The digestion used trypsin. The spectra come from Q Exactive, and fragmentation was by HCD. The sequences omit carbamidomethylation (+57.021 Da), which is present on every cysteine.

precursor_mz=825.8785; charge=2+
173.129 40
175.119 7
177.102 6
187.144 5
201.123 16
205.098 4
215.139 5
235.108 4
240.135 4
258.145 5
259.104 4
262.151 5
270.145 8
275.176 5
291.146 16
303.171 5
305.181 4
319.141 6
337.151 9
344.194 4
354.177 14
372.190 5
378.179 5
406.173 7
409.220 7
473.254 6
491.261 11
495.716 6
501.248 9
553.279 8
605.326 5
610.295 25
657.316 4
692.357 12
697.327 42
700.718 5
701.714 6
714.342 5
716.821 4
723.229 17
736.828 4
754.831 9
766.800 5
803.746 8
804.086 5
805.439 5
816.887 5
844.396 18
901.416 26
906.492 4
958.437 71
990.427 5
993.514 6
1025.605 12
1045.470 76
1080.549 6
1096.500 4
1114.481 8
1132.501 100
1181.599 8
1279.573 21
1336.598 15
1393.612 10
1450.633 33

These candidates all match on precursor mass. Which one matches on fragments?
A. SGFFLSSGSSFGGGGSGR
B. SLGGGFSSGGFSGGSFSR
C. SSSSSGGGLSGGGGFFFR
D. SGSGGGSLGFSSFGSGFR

(B)
b and y ions matched: 1 for A, 18 for B, 2 for C and 2 for D.

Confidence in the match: 99%
Fragment annotation:
mz,ion
175.119,y1
262.151,y2
409.220,y3
553.279,y5
610.295,y6
697.327,y7
844.396,y8
901.416,y9
958.437,y10
1045.470,y11
1132.501,y12
1279.573,y13
1336.598,y14
1393.612,y15
1450.633,y16
201.123,b2
258.145,b3
372.190,b5
716.821,y16-H2O^2+
240.135,b3-H2O
354.177,b5-H2O
501.248,b6-H2O
173.129,a2
344.194,a5
177.102,int(GF-CO)
205.098,int(GF)
235.108,int(FS)
319.141,int(GGGF)